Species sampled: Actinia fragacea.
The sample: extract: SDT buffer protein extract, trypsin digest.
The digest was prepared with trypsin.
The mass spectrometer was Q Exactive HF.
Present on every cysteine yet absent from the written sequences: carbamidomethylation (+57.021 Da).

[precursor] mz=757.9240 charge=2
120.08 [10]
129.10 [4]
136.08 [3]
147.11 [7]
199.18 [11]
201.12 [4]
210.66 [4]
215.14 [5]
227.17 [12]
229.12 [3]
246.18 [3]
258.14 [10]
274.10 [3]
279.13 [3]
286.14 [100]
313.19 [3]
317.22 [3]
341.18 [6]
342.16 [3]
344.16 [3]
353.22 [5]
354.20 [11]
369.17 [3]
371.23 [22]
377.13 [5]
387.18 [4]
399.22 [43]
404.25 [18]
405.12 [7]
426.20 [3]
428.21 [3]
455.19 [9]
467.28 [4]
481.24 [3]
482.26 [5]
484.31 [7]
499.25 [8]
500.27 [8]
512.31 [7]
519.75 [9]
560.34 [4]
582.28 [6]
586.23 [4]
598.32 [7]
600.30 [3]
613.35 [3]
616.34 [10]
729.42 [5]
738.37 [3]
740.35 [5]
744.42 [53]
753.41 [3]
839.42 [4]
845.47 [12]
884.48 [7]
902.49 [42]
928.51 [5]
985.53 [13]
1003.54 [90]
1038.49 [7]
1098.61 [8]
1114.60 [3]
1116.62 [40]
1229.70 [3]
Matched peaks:
y1 +K 147.11
y2 +V 246.18
y3 +A 317.22
y4 +S 404.25
y6 +GV 560.34
y8 +PS 744.42
y9 +T 845.47
y10 +G 902.49
y11 +T 1003.54
y12 +I 1116.62
y13 +L 1229.70
b3 +GDL 286.14
b4 +L 399.22
b5 +I 512.31
b6 +T 613.35
y1-H2O 129.10
y10-H2O 884.48
y11-H2O 985.53
y12-H2O 1098.61
b8-H2O 753.41
a3 258.14
a4 371.23
a5 484.31
internal LL-CO 199.18
internal DL-CO 201.12
internal IT 215.14
internal LL 227.17
internal DL 229.12
internal PSGV 341.18
internal PSGVS 428.21
internal PSGVSA 499.25
Top hit: GDLLITGTPSGVSAVK [99%]
Elemental formula: C66H115N17O23
Calculated mass: 1513.8352 Da
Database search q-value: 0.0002
From protein: Oxaloacetate tautomerase FAHD1, mitochondrial (LOC116303444, A0A6P8IP75)
Position in protein: 180-195